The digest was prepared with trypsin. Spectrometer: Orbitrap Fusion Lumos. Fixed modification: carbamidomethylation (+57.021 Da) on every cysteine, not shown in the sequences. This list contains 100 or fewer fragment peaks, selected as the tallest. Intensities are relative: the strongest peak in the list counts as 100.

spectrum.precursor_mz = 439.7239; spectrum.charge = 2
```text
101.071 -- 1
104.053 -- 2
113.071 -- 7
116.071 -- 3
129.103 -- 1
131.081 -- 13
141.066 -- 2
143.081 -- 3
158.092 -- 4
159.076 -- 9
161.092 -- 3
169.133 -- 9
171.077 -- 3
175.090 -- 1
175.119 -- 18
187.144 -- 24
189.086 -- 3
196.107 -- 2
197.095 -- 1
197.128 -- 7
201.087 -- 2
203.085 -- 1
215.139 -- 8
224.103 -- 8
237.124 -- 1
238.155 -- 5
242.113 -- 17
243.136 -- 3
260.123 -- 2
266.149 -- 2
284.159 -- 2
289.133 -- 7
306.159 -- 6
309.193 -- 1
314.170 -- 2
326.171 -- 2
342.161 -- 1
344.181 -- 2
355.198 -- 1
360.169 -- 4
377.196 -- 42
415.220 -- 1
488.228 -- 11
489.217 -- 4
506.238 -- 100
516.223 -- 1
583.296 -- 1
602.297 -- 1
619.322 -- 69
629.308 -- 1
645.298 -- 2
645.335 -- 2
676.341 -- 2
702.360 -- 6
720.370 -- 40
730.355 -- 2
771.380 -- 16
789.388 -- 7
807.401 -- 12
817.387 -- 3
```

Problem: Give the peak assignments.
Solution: [(175.12, "y1"), (306.16, "y2"), (377.20, "y3"), (506.24, "y4"), (619.32, "y5"), (720.37, "y6"), (807.40, "y7"), (159.08, "b2"), (260.12, "b3"), (158.09, "y1-NH3"), (289.13, "y2-NH3"), (360.17, "y3-NH3"), (488.23, "y4-H2O"), (602.30, "y5-NH3"), (702.36, "y6-H2O"), (789.39, "y7-H2O"), (141.07, "b2-H2O"), (242.11, "b3-H2O"), (355.20, "b4-H2O"), (131.08, "a2"), (161.09, "ST-CO internal"), (171.08, "ST-H2O internal"), (175.09, "AM-CO internal"), (187.14, "TL-CO internal"), (189.09, "ST internal"), (197.13, "TL-H2O internal"), (201.09, "EA internal"), (203.09, "AM internal"), (215.14, "TL internal"), (314.17, "LEA internal"), (326.17, "TLE-H2O internal"), (344.18, "TLE internal"), (415.22, "TLEA internal"), (104.05, "immonium M")]

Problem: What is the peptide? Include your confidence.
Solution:
1. ASTLEAMR, 99%

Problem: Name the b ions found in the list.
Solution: b2 and b3.

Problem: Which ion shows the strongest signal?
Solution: m/z 506.238: y4, the last 4 residues (EAMR), charge 1+.

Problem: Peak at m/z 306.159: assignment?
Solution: m/z: 306.159 | Ion: y2 | Description: the last 2 residues (MR), charge 1+

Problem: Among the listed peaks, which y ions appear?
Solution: y1, y2, y3, y4, y5, y6 and y7.